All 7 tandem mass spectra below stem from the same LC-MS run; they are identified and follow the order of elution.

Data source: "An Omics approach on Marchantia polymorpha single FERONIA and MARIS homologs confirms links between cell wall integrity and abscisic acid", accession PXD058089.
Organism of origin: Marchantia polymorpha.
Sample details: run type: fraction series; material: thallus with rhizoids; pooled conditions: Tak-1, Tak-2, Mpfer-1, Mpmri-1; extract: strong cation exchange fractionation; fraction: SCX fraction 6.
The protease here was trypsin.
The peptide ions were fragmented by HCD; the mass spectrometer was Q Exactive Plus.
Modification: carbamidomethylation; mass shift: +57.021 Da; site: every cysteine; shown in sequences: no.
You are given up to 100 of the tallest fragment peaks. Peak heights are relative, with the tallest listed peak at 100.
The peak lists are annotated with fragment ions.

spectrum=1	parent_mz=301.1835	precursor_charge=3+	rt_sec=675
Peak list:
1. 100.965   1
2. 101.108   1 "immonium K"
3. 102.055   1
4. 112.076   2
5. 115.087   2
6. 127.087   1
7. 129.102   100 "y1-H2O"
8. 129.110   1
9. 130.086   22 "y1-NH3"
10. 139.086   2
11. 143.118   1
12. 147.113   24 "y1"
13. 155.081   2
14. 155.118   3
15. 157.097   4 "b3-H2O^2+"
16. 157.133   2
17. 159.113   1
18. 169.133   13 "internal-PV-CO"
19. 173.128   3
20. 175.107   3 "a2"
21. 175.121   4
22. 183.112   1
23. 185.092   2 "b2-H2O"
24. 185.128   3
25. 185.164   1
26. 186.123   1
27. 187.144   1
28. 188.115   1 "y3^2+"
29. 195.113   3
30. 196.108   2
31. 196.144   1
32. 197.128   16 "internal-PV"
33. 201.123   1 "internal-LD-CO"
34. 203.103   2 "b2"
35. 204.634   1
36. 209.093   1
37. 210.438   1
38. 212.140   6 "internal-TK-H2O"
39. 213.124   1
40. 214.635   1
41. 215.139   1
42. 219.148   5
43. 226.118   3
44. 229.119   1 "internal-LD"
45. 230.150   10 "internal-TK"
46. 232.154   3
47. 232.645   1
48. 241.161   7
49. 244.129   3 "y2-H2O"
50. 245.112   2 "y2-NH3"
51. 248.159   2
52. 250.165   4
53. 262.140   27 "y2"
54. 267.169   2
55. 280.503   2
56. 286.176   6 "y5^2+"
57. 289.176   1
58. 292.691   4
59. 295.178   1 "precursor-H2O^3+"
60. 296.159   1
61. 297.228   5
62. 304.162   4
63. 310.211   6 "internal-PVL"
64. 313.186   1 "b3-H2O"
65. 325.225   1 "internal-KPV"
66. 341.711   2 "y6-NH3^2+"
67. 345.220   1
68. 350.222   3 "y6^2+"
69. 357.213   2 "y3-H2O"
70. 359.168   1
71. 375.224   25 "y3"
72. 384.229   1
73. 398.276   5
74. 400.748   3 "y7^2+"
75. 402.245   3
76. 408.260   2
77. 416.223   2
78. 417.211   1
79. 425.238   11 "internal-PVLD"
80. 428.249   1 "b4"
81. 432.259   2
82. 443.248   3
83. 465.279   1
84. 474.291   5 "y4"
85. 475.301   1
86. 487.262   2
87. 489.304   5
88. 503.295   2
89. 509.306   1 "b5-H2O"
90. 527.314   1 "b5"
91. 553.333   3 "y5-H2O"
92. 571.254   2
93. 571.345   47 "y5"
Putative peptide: TTKPVLDK
Est. probability: 0.99
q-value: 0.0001; Neutral mass: 900.529 Da; Residues the ladder does not order: none

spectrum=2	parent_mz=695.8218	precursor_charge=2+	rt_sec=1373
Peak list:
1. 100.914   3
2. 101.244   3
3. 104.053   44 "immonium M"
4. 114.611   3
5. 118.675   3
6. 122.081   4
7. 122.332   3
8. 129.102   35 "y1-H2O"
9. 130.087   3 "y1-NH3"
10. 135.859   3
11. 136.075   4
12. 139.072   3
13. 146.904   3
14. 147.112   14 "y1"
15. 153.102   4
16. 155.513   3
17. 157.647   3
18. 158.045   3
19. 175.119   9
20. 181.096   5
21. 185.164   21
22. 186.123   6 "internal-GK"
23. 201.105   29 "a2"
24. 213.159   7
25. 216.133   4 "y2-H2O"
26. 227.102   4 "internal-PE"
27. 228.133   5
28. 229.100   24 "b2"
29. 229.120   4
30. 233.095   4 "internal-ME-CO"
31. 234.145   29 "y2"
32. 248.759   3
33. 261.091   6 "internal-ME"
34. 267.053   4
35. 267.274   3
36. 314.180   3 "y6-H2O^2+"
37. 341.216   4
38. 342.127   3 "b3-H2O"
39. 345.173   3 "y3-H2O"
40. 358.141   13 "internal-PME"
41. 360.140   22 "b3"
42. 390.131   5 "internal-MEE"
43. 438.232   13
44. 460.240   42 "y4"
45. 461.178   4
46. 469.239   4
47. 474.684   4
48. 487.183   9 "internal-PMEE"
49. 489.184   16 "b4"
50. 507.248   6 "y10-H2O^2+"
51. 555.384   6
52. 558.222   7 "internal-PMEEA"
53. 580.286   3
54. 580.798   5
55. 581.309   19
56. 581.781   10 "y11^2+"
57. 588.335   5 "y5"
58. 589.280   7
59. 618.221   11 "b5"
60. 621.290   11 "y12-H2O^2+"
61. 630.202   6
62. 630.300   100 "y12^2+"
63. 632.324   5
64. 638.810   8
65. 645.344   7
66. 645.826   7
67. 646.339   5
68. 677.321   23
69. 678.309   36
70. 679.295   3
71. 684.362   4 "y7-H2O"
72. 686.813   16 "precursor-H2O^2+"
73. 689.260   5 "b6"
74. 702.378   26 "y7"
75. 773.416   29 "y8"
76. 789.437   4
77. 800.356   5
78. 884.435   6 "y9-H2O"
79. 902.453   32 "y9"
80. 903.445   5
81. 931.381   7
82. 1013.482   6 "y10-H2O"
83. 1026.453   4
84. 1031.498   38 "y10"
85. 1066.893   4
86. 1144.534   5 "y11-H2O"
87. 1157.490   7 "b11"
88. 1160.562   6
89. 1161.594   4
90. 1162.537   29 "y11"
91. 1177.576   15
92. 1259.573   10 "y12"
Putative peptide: MPMEEAGGKPESK
Est. probability: 0.99
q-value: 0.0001; Neutral mass: 1389.629 Da; Residues the ladder does not order: P10-E11

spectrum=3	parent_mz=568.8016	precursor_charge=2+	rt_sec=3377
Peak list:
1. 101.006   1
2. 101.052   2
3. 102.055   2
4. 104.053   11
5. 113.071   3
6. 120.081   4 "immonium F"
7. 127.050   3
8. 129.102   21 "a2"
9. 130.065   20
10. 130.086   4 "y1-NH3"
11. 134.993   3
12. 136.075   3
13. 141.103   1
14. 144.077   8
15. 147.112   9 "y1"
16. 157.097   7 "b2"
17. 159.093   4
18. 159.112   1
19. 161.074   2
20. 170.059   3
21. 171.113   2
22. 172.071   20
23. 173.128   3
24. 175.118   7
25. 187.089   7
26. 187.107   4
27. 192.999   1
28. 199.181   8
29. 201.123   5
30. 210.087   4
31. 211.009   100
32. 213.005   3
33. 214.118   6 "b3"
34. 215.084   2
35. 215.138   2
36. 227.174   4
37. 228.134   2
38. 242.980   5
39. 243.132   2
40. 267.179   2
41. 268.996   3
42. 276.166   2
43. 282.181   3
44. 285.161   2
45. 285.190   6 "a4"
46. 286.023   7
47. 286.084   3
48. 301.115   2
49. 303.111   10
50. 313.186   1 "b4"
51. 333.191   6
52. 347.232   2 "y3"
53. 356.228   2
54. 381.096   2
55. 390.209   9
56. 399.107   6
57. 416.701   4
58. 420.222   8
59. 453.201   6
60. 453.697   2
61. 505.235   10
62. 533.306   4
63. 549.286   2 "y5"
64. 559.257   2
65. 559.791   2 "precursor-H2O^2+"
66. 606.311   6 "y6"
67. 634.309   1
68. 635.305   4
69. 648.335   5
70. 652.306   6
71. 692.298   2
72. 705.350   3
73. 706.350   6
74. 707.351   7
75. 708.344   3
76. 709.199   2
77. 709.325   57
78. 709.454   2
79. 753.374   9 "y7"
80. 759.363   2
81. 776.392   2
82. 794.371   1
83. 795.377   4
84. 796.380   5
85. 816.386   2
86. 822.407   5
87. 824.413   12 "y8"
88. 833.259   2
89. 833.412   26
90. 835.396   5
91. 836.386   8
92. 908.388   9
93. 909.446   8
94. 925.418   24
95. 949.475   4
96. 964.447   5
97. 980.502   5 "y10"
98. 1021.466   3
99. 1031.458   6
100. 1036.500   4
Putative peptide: GVGVAFGSDVTK
Est. probability: 0.90
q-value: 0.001; Neutral mass: 1135.589 Da; Residues the ladder does not order: G1-V2, S8-D9, V10-T11

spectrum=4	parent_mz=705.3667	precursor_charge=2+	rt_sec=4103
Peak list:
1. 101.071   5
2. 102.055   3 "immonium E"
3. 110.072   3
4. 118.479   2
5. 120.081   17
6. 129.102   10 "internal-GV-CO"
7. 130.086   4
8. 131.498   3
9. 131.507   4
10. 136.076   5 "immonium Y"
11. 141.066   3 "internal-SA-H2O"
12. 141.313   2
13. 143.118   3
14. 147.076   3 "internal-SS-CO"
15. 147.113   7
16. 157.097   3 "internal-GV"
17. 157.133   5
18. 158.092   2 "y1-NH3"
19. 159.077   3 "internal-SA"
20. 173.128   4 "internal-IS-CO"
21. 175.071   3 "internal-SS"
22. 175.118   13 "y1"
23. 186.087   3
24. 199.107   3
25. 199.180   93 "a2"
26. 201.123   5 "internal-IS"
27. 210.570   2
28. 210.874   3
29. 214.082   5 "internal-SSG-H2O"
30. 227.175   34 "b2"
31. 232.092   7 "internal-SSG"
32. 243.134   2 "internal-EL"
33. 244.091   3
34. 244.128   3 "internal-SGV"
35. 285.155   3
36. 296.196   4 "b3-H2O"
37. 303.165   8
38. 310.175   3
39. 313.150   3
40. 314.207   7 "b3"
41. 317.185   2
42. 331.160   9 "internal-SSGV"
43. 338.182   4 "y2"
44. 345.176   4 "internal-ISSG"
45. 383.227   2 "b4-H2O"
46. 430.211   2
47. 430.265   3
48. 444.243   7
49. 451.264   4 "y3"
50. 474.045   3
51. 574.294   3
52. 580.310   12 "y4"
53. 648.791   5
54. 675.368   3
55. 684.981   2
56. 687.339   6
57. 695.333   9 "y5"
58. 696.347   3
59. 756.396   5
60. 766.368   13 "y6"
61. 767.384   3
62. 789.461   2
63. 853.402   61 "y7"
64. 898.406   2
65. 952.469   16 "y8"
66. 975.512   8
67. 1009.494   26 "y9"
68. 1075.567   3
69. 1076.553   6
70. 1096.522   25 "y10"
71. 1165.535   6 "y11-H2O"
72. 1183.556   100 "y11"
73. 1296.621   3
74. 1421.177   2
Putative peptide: LISSGVSADELYR
Est. probability: 0.99
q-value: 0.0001; Neutral mass: 1408.719 Da; Residues the ladder does not order: none

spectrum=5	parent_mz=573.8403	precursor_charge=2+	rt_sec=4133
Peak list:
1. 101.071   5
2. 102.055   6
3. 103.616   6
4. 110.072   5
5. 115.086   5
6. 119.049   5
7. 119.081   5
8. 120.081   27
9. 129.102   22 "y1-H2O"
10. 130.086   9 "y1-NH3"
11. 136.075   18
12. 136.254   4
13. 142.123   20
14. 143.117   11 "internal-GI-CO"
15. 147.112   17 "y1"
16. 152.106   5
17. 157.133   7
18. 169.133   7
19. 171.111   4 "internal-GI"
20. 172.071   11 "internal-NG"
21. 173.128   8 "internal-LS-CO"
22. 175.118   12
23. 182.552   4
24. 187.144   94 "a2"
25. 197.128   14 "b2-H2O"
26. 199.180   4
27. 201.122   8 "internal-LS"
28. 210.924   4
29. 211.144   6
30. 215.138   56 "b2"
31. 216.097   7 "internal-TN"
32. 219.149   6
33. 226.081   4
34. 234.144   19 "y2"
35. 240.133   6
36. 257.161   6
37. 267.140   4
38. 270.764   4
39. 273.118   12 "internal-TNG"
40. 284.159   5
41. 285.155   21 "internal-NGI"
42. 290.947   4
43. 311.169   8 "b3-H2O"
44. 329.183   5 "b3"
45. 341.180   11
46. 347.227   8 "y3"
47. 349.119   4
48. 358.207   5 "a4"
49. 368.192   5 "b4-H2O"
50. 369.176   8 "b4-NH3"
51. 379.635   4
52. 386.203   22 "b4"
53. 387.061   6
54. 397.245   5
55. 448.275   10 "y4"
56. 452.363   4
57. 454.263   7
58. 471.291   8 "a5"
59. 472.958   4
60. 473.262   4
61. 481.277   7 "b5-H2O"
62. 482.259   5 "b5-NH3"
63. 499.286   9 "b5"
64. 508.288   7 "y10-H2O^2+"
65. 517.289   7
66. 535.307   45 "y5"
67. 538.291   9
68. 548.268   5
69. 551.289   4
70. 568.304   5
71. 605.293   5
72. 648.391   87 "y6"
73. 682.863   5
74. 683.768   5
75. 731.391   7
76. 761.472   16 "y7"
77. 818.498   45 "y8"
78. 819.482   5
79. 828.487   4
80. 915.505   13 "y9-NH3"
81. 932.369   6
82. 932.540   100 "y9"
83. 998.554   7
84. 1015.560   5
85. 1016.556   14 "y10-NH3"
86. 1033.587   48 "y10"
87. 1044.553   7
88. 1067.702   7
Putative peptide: ITNGILSTISK
Est. probability: 0.99
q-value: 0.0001; Neutral mass: 1145.666 Da; Residues the ladder does not order: none

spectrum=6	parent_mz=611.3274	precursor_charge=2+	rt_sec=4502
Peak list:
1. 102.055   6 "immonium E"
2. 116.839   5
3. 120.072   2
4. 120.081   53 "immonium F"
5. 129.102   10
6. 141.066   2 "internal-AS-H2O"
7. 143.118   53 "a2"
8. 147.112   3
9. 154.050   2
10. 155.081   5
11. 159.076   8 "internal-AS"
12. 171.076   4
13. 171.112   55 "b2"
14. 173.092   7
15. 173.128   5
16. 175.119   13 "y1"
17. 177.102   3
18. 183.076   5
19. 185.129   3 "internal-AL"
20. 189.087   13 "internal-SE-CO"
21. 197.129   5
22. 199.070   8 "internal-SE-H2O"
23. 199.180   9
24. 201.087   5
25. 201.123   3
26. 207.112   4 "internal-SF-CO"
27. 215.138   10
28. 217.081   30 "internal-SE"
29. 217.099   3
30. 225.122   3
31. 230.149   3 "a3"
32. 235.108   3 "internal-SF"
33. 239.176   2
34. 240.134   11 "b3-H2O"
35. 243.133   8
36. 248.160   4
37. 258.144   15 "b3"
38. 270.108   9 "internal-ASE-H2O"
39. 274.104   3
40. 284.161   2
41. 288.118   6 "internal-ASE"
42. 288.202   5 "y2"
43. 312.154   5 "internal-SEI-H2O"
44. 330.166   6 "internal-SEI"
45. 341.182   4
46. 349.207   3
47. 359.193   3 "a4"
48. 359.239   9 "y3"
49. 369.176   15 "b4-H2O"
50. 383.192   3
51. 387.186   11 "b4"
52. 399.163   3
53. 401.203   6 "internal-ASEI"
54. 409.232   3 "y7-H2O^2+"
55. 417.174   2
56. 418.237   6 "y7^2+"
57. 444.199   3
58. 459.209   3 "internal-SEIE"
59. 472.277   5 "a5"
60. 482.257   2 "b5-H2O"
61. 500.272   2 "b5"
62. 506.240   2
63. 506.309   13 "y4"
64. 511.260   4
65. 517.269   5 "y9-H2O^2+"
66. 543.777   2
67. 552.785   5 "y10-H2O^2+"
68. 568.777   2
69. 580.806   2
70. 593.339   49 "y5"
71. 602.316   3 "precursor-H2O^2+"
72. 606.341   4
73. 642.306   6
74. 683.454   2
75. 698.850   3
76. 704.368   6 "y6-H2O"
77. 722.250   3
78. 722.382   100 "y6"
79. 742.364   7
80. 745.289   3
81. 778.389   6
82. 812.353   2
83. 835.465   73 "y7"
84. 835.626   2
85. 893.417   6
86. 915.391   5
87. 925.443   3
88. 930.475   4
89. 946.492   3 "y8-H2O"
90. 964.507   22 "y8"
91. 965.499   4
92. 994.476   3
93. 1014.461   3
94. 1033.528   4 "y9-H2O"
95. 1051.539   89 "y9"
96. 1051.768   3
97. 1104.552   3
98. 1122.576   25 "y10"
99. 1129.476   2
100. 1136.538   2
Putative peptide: VASEIESFALR
Est. probability: 0.99
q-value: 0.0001; Neutral mass: 1220.640 Da; Residues the ladder does not order: none
Likely also present: EIGFVSADVGLDADHCK [z=3] - y1 at 147.112 | b2 at 243.133 | y3 at 444.199 | y6 at 745.289 | y8 at 915.391 | y9 at 1014.461

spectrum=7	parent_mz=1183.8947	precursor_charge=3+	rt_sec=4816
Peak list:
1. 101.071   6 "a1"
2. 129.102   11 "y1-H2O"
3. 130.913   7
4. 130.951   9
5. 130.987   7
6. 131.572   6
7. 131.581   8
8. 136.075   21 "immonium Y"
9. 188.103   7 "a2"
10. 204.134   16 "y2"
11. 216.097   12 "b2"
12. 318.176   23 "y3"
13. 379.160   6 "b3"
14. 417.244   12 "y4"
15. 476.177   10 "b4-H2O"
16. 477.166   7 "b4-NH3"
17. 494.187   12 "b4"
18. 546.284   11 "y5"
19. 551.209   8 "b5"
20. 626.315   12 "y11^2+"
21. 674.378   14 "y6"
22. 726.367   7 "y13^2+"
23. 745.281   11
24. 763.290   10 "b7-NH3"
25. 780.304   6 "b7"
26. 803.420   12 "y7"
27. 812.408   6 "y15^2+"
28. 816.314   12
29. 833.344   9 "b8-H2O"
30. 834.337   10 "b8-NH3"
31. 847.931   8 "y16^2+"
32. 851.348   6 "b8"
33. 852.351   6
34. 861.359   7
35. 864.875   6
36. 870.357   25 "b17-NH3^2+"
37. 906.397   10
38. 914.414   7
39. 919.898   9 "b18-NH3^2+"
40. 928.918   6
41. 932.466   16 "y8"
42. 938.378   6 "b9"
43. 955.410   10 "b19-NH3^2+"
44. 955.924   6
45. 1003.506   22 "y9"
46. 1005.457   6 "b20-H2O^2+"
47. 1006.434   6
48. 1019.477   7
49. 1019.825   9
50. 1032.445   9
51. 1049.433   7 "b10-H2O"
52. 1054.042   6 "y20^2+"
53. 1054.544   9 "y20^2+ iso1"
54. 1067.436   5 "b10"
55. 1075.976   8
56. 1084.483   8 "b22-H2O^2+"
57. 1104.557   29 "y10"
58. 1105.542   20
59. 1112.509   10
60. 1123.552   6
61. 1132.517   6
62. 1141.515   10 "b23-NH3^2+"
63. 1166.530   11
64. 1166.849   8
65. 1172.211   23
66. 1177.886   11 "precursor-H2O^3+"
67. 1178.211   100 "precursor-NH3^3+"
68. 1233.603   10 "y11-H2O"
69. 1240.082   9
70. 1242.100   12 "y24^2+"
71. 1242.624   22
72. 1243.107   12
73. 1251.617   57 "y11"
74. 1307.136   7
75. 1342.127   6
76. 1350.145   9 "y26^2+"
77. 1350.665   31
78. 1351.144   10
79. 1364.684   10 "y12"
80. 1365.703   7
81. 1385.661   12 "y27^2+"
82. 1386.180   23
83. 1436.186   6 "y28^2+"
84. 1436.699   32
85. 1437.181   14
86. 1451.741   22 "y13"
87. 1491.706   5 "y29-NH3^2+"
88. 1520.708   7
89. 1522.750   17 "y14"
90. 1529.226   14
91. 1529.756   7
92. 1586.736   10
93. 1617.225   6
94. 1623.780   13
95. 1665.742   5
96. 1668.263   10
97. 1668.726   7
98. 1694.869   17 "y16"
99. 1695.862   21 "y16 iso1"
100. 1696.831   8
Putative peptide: QSYDGQTASEGGFDKNAVATASIFTAEEKEVNGK
Est. probability: 0.99
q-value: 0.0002; Neutral mass: 3548.662 Da; Residues the ladder does not order: Q1-S2, G11-D14, K15-V18, G33-K34